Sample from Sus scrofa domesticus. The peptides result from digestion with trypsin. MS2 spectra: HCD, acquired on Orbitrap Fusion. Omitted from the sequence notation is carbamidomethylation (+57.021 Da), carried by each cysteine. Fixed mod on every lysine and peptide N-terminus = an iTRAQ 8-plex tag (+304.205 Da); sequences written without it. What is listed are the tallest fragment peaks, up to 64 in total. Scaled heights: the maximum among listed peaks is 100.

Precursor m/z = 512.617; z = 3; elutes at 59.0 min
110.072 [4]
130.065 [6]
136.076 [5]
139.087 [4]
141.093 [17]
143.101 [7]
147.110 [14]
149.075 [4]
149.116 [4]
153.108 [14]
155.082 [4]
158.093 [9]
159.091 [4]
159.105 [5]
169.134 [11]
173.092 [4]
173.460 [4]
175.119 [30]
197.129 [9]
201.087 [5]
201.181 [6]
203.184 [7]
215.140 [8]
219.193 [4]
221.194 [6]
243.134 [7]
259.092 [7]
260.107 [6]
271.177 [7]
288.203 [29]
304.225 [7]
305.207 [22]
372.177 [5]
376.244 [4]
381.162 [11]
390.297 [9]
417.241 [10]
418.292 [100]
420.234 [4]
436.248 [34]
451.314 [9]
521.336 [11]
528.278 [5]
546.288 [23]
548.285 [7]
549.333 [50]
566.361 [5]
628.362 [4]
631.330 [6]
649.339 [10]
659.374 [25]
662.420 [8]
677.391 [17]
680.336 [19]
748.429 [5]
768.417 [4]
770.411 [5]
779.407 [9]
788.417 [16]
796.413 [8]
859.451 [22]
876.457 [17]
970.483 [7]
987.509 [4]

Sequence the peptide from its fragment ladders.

With m/z 512.617 and charge 3+, the precursor has a neutral mass of 1534.829 Da.

y series, reading in from the C-terminus, initial value water plus a proton (19.018):
y1 175.119: +156.101 = R
y2 288.203: +113.084 = L/I
y3 417.241: +129.038 = E
y4 546.288: +129.047 = E
y5 659.374: +113.086 = L/I
y6 788.417: +129.043 = E
y7 859.451: +71.034 = A
y8 987.509: +128.058 = Q
The last y ion falls 548.33 short of MH+, which corresponds to a gap that fits F + P, or L/I + M, after taking off the terminal +304.21 (order open)

Series: b; read from: N-terminus; start: a proton (1.007):
b1 418.292: +417.285 = L/I with the terminal +304.21
b2 549.333: +131.041 = M
b3 677.391: +128.058 = Q
b4 748.429: +71.038 = A

The peptide LMQAEIEELR is the match, with a theoretical mass of 1534.833 Da. Note that the steps do not separate L from I.

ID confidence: 0.99
Peak assignments: y1 at 175.12, y2 at 288.20, y3 at 417.24, y4 at 546.29, y5 at 659.37, y6 at 788.42, y7 at 859.45, y8 at 987.51, b1 at 418.29, b2 at 549.33, b3 at 677.39, b4 at 748.43, y1-NH3 at 158.09, y2-NH3 at 271.18, y4-H2O at 528.28, y6-H2O at 770.41, y8-NH3 at 970.48, a1 at 390.30, a2 at 521.34, int AE-CO at 173.09, int AE at 201.09, int EI-CO at 215.14, int EI at 243.13, int EE at 259.09, int MQ at 260.11, int EIE at 372.18